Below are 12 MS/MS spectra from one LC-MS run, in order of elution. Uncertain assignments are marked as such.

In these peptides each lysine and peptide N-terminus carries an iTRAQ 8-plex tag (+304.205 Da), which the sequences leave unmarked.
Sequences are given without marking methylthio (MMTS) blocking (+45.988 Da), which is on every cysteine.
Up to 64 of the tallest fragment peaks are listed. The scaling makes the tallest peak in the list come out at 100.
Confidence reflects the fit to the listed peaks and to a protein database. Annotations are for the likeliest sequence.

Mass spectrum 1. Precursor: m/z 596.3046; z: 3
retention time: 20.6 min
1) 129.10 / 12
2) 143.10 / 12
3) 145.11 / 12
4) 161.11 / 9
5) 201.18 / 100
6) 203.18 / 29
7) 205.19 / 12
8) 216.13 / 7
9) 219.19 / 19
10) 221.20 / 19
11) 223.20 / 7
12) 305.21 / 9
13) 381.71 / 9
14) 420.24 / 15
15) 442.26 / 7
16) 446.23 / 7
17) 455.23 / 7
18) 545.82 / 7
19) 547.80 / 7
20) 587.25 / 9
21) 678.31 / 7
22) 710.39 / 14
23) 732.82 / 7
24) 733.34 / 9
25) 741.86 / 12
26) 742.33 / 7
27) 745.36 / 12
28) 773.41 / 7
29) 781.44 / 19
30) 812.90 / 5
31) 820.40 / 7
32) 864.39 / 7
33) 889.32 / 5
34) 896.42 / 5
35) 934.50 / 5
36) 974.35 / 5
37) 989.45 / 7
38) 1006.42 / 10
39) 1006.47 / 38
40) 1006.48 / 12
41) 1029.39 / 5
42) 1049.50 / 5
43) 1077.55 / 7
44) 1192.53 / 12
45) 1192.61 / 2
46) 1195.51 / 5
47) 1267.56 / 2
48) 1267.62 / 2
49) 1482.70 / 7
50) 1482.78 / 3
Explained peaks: 710.39 is y4; 781.44 is y5 +A; 420.24 is b1 +D; 381.71 is b4^2 +RGE; 446.23 is b5^2 +E; 1006.47 is b6 +D; 1192.53 is b8 +AD; 989.45 is b6-17; 305.21 is whole tag
First choice: DRGEEDADGSK - 0.99
Mods: only the fixed ones
Error: -1.9 ppm
Matched intensity: 23%
Protein match: Eukaryotic translation initiation factor 4 gamma 1 (EIF4G1, Q04637)

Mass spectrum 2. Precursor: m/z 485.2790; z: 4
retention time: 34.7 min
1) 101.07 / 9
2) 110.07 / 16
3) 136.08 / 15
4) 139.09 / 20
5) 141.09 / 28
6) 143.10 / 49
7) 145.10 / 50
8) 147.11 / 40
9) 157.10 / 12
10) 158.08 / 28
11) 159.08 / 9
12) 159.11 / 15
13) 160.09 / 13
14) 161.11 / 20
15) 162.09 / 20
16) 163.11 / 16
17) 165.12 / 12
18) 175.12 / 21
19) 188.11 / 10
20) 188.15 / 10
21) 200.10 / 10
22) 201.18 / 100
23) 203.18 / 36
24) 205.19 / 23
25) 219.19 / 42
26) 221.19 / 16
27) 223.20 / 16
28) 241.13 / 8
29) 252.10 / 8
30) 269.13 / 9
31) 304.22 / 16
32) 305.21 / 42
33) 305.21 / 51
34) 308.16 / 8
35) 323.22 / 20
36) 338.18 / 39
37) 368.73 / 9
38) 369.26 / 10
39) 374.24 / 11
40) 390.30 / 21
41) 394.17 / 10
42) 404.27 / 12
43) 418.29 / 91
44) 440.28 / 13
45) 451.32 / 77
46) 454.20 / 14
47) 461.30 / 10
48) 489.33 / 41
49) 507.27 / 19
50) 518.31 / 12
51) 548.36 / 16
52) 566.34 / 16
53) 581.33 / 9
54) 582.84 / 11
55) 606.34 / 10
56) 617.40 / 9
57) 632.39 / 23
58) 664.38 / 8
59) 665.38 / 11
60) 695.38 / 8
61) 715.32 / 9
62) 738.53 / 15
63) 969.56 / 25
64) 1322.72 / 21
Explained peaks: 451.32 is y1 +K; 581.33 is y4^2 +CKE; 695.38 is y6^2 +EV; 418.29 is b1 +L; 390.30 is a1; 969.56 is precursor^2
First choice: LMEVCKEK - 0.90
Mods: only the fixed ones
Error: -2.4 ppm
Matched intensity: 17%
Protein match: Eukaryotic translation initiation factor 3 subunit H (EIF3H, O15372)

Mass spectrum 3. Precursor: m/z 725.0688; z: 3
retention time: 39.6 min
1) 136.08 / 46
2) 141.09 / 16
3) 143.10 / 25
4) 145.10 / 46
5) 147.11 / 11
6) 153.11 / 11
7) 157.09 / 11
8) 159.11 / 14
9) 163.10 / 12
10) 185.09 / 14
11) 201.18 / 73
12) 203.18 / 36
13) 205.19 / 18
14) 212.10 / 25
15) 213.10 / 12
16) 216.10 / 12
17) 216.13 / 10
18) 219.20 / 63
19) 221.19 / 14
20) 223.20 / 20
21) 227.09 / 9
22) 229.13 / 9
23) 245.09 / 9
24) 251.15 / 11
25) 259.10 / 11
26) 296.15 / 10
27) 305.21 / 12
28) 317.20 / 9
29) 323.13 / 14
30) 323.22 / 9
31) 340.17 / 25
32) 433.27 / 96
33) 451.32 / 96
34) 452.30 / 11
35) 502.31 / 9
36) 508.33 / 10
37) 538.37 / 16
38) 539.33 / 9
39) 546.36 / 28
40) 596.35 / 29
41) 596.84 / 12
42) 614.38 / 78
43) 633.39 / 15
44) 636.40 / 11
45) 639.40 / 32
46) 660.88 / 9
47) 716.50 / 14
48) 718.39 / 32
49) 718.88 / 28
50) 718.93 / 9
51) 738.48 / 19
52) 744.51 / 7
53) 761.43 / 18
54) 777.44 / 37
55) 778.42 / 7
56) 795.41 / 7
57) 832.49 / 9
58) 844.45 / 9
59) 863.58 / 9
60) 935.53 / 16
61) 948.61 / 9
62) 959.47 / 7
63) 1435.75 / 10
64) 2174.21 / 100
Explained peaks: 451.32 is y1 +K; 639.40 is y3 +TS; 738.48 is y4 +V; 744.51 is b4; 948.61 is b6 +FG; 596.35 is b8^2 +QD; 660.88 is b9^2 +E; 1435.75 is b10 +D; 718.39 is b10^2; 305.21 is whole tag
First choice: RIGIFGQDEDVTSK - 0.90
Mods: only the fixed ones
Error: -7.1 ppm
Matched intensity: 18%
Protein match: Sarcoplasmic/endoplasmic reticulum calcium ATPase 2 (ATP2A2, P16615)

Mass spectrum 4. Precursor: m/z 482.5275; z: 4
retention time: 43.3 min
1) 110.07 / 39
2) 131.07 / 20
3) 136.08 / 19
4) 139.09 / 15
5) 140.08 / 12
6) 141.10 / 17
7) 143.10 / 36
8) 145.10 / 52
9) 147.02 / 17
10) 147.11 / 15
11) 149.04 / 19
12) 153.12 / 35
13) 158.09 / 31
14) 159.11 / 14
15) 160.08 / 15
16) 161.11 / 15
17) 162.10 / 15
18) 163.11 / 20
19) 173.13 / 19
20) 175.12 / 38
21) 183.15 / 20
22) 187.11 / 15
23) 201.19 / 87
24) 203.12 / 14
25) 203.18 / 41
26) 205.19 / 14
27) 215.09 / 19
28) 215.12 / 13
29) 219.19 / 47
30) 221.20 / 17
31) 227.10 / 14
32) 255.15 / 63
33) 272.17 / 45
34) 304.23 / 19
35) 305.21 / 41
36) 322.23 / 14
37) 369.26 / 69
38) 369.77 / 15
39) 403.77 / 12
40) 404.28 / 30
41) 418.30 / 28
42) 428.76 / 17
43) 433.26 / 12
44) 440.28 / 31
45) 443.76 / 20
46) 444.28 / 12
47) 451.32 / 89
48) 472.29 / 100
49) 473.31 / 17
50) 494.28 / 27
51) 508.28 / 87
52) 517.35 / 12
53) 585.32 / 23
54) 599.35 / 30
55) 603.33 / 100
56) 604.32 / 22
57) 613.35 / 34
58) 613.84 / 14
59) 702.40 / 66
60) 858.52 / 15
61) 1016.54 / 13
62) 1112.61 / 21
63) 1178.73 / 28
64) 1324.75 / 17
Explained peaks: 175.12 is y1 +R; 272.17 is y2 +P; 472.29 is y4 +TV; 603.33 is y5 +M; 702.40 is y6 +V; 369.26 is b1^2 +K; 443.76 is b2^2 +C; 508.28 is b3^2 +E; 1112.61 is b4 +P; 613.35 is b5^2 +I; 1324.75 is b6 +V; 255.15 is y2-17; 585.32 is y5-18; 858.52 is a2
First choice: KCEPIVMTVPR - 0.99
Mods: only the fixed ones
Error: +4.9 ppm
Matched intensity: 37%
Protein match: Coronin-1B (CORO1B, Q9BR76)

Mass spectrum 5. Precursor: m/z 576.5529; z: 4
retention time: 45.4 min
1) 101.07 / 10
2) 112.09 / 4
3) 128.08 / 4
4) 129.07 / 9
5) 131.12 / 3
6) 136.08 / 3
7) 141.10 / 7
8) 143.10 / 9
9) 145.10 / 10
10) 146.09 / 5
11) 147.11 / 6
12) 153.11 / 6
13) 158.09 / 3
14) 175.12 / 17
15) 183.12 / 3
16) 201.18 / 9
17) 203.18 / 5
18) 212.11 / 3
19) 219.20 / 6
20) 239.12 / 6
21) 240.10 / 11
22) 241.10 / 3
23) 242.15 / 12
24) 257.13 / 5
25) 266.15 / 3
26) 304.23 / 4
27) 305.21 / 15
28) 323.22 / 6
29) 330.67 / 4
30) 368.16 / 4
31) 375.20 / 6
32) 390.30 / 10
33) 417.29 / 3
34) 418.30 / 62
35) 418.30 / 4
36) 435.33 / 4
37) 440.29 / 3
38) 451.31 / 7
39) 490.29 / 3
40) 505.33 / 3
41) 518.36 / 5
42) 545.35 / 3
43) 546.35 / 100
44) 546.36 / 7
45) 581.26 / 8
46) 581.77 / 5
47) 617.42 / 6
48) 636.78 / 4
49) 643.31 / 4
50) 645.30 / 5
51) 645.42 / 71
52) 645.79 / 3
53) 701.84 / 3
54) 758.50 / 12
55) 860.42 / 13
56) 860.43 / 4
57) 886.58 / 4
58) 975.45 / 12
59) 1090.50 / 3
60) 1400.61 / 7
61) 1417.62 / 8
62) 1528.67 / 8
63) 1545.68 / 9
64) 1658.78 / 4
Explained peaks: 175.12 is y1 +R; 375.20 is y3 +AE; 266.15 is y4^2 +R; 330.67 is y5^2 +E; 860.42 is y7 +AE; 975.45 is y8 +D; 581.26 is y10^2 +AD; 645.30 is y11^2 +Q; 1417.62 is y12 +Q; 1545.68 is y13 +Q; 1658.78 is y14 +L; 418.30 is b1 +I; 546.35 is b2 +Q; 645.42 is b3 +V; 758.50 is b4 +L; 886.58 is b5 +Q; 158.09 is y1-17; 643.31 is y5-17; 636.78 is y11-17^2; 1400.61 is y12-17; 1528.67 is y13-17; 390.30 is a1; 518.36 is a2; 617.42 is a3; 242.15 is internal LQ; 257.13 is internal QQ; 112.09 is Imm-R-17; 305.21 is whole tag
First choice: IQVLQQQADDAEERAER - 0.99
Mods: only the fixed ones
Error: +0.2 ppm
Matched intensity: 69%

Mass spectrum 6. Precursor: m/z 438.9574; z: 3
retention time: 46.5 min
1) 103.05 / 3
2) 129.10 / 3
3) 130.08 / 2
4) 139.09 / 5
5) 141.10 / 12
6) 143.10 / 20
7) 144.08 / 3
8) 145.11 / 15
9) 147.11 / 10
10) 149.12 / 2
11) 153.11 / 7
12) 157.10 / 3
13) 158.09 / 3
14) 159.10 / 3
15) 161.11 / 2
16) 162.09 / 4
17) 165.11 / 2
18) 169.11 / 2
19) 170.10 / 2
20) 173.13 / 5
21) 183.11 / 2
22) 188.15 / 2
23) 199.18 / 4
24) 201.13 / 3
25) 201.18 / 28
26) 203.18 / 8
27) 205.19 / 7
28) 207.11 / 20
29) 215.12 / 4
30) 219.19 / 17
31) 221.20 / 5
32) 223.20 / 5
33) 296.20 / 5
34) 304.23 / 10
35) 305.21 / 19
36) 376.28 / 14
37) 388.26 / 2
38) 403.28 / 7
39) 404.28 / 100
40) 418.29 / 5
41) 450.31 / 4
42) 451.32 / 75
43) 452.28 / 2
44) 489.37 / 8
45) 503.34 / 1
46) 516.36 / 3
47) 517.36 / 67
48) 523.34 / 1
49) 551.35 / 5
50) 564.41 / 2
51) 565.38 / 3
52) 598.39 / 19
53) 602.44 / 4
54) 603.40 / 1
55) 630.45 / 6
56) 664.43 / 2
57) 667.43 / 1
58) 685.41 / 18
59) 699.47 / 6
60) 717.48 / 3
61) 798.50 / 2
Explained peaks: 798.50 is y7; 404.28 is b1 +V; 517.36 is b2 +I; 523.34 is y4-18; 376.28 is a1; 489.37 is a2; 305.21 is whole tag
First choice: VIVGTIRPR - 0.55

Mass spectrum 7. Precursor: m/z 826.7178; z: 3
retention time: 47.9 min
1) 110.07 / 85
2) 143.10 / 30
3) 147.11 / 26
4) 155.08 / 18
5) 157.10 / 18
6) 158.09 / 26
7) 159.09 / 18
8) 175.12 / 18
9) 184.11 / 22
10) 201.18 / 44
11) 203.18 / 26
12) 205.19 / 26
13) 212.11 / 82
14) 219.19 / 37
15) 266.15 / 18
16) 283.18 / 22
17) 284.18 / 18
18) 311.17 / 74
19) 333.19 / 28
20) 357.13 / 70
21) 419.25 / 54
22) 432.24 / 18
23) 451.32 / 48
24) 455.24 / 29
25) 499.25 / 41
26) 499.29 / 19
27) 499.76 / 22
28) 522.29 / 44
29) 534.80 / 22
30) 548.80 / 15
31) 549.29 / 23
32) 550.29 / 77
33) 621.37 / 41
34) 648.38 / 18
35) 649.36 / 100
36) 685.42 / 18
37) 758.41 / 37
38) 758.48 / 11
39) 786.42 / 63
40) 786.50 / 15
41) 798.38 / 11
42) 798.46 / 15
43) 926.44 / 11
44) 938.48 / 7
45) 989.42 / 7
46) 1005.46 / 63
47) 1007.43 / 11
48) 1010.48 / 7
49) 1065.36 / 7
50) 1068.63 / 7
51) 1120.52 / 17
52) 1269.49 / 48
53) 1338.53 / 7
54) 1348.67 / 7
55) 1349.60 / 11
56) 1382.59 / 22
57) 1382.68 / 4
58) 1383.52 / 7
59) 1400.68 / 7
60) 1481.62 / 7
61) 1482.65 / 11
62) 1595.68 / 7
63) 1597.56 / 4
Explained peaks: 175.12 is y1 +R; 333.19 is y3 +GT; 1005.46 is y10; 1269.49 is y12 +CD; 1382.59 is y13 +I; 1481.62 is y14 +V; 1595.68 is y15 +N; 419.25 is b1 +N; 550.29 is b2 +M; 649.36 is b3 +V; 786.42 is b4 +H; 548.80 is b7^2 +PNV; 522.29 is a2; 621.37 is a3; 110.07 is Imm-H
First choice: NMVHPNVICDGCNGPVVGTR - 0.99
Mods: only the fixed ones
Error: -3.9 ppm
Matched intensity: 39%
Protein match: Sequestosome-1 (SQSTM1, Q13501)

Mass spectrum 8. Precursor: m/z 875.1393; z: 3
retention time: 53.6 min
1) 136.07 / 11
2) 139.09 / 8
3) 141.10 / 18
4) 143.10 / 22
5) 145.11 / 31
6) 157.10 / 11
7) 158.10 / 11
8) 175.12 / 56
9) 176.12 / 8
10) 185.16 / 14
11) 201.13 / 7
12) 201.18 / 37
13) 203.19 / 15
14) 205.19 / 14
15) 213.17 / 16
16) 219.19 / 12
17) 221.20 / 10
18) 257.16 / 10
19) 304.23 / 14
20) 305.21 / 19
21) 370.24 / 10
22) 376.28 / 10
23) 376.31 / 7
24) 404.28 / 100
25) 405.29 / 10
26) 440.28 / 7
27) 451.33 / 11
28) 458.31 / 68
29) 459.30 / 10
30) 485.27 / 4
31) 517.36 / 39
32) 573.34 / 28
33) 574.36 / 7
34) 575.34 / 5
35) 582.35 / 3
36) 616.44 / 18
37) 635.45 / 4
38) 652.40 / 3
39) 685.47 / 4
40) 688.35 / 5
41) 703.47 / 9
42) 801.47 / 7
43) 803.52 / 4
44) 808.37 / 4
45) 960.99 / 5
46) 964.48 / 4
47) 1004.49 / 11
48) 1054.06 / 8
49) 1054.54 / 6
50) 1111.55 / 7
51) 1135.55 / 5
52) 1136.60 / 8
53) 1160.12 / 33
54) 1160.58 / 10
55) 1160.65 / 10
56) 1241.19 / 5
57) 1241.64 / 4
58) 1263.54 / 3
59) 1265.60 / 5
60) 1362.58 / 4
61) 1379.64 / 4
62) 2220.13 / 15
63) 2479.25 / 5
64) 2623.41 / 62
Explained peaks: 175.12 is y1 +R; 458.31 is y4 +ALV; 573.34 is y5 +D; 1379.64 is y12; 1004.49 is y19^2; 2220.13 is y21 +LV; 404.28 is b1 +V; 517.36 is b2 +L; 616.44 is b3 +V; 703.47 is b4 +S; 158.10 is y1-17; 257.16 is y2-17; 370.24 is y3-17; 2623.41 is precursor; 136.07 is Imm-Y; 305.21 is whole tag
First choice: VLVSLSAGGRDEGNYLDDALVR - 0.90
Mods: only the fixed ones
Error: +1.6 ppm
Matched intensity: 50%
Protein match: Annexin A4 (ANXA4, P09525)

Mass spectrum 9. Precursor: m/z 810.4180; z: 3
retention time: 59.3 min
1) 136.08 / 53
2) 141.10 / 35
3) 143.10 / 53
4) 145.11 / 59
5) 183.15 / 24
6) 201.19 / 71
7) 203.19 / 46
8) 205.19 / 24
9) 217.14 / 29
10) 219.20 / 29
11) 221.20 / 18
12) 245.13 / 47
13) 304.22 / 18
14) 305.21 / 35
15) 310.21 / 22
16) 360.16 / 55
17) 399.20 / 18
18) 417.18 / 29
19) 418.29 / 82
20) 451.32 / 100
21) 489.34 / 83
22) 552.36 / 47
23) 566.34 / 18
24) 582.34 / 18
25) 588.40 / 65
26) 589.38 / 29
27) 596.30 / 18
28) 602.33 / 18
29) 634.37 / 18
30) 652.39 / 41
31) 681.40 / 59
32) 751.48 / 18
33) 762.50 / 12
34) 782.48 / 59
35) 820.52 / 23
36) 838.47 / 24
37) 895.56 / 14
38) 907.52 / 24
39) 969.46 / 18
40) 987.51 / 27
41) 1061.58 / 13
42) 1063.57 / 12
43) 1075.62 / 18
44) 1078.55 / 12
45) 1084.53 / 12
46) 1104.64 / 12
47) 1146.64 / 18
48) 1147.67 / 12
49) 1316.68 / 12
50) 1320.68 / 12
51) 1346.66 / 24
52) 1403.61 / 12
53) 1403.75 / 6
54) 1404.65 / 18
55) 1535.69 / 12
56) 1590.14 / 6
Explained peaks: 451.32 is y1 +K; 552.36 is y2 +T; 681.40 is y3 +E; 418.29 is b1 +I; 489.34 is b2 +A; 588.40 is b3 +V; 751.48 is b4 +Y; 987.51 is b6 +SC; 1346.66 is b9 +PFD; 360.16 is internal PFD; 417.18 is internal PFDG; 136.08 is Imm-Y
First choice: IAVYSCPFDGMITETK - 0.99
Mods: only the fixed ones
Error: +0.8 ppm
Matched intensity: 38%
Protein match: T-complex protein 1 subunit theta (CCT8, P50990)

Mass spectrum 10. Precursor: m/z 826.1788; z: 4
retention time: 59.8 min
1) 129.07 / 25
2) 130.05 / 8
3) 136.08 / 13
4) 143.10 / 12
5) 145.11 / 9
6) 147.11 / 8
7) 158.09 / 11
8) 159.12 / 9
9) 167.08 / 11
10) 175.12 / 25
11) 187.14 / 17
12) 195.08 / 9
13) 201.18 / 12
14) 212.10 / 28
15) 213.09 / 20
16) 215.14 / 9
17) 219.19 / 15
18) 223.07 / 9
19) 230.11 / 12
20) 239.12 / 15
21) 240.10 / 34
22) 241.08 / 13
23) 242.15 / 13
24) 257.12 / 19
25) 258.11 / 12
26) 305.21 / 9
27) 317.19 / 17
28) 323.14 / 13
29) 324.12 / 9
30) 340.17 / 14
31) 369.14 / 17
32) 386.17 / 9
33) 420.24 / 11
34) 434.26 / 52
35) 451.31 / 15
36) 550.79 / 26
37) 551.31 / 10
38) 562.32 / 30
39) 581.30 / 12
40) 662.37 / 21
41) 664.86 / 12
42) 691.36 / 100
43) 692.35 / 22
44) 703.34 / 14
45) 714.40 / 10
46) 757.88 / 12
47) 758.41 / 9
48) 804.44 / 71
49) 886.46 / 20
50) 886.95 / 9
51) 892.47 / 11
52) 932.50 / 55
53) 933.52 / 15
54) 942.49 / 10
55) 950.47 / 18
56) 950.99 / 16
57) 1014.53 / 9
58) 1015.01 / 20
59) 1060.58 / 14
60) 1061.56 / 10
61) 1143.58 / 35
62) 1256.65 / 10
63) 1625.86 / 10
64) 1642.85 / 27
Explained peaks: 175.12 is y1 +R; 317.19 is y3 +AA; 703.34 is y7; 550.79 is y10^2 +QLR; 664.86 is y12^2 +LD; 1642.85 is y15 +QSV; 886.46 is y16^2 +E; 950.47 is y17^2 +Q; 434.26 is b1 +E; 562.32 is b2 +Q; 691.36 is b3 +E; 804.44 is b4 +L; 932.50 is b5 +Q; 158.09 is y1-17; 1143.58 is b7-18; 187.14 is internal TL-28; 215.14 is internal TL; 240.10 is internal QE-18; 242.15 is internal LQ; 257.12 is internal QQ; 258.11 is internal QE; 386.17 is internal QQE
First choice: EQELQQTLQQEQSVLDQLRGEAEAAR - 0.99
Mods: only the fixed ones
Error: +0.2 ppm
Matched intensity: 53%
Protein match: Plectin (PLEC, Q15149)

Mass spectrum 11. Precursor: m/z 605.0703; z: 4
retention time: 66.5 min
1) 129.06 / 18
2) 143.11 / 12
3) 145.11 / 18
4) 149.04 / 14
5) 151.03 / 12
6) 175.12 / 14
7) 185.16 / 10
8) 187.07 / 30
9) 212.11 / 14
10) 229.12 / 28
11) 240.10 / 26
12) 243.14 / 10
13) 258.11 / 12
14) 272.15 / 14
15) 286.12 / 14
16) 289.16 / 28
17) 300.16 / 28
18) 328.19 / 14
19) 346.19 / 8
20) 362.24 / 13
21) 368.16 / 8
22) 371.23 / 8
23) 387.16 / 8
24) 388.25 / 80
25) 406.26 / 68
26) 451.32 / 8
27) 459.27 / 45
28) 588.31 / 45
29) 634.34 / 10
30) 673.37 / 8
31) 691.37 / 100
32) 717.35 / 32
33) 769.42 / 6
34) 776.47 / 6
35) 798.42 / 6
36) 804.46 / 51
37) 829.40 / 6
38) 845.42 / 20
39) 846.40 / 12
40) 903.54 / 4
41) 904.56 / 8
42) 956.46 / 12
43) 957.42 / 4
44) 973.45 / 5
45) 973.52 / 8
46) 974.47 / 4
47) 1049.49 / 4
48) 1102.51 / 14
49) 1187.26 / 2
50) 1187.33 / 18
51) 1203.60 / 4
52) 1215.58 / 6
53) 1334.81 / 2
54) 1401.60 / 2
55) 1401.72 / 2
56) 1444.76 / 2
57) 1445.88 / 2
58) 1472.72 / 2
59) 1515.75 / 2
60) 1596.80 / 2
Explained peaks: 175.12 is y1 +R; 289.16 is y2 +N; 459.27 is y4 +GI; 588.31 is y5 +E; 717.35 is y6 +E; 845.42 is y7 +Q; 1102.51 is y9 +EQ; 1215.58 is y10 +L; 406.26 is b1 +T; 691.37 is b4 +PMG; 804.46 is b5 +I; 903.54 is b6 +V; 956.46 is y8-17; 1596.80 is y14-17; 798.42 is y14-18^2; 673.37 is b4-18; 187.07 is internal DA; 229.12 is internal LD; 243.14 is internal LE; 286.12 is internal PMG; 300.16 is internal LDA; 328.19 is internal VLD
First choice: TPMGIVLDALEQQEEGINR - 0.99
Mods: only the fixed ones
Error: -2.2 ppm
Matched intensity: 60%
Protein match: PRA1 family protein 3 (ARL6IP5, O75915)

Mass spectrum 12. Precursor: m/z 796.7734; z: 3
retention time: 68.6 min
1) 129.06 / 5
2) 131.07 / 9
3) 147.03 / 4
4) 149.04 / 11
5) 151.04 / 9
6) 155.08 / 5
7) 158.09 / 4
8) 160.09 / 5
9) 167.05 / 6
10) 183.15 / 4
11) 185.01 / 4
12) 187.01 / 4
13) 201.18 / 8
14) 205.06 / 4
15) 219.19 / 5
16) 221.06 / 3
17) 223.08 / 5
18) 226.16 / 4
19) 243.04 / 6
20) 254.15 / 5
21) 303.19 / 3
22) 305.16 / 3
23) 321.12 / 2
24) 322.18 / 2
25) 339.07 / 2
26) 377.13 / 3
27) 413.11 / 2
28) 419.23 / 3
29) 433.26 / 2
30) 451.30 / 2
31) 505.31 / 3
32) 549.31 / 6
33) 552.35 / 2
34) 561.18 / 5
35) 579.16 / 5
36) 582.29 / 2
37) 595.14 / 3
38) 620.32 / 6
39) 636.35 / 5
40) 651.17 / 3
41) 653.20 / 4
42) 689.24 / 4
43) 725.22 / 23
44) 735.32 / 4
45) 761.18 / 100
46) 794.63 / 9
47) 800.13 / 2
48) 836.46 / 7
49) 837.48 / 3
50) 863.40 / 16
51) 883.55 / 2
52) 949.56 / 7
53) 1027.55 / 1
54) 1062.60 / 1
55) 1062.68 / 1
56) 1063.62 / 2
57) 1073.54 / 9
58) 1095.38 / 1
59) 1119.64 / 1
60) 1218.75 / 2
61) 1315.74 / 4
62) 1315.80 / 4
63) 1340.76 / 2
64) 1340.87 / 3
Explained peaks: 322.18 is y2 +FR; 549.31 is y5 +GGL; 636.35 is y6 +S; 836.46 is y8 +SL; 949.56 is y9 +L; 620.32 is b3 +AED; 863.40 is b5 +DQ; 1073.54 is b7 +PL; 158.09 is y1-17; 305.16 is y2-17
First choice: AEDDQPLPGVLLSLSGGLFR - 0.90
Mods: only the fixed ones
Error: -0.8 ppm
Matched intensity: 17%

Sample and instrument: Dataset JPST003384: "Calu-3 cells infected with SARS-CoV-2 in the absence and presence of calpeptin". Origin (species): Homo sapiens. The sample: strain: Calu-3; material: cells. Protease: trypsin. Spectra from TripleTOF 5600.